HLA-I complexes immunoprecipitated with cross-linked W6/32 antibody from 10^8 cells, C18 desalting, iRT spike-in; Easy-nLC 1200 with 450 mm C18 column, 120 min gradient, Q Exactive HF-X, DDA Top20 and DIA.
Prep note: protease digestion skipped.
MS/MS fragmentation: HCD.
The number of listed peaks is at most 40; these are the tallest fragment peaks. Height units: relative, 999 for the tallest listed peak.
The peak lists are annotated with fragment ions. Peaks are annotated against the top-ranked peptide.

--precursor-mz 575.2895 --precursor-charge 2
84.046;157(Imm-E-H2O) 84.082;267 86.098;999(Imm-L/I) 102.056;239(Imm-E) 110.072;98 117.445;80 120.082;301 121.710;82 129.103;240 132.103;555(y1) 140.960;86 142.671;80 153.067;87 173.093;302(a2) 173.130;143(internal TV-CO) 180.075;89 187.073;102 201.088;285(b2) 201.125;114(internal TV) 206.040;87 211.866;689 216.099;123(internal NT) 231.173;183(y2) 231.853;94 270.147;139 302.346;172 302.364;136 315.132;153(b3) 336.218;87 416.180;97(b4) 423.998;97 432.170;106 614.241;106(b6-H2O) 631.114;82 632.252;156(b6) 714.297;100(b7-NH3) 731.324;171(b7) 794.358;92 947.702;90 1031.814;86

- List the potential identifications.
  AENTSEVSTVL (very strong)

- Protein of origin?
  Serine/threonine-protein kinase N1 (PKN1, Q16512), residues 385 to 395.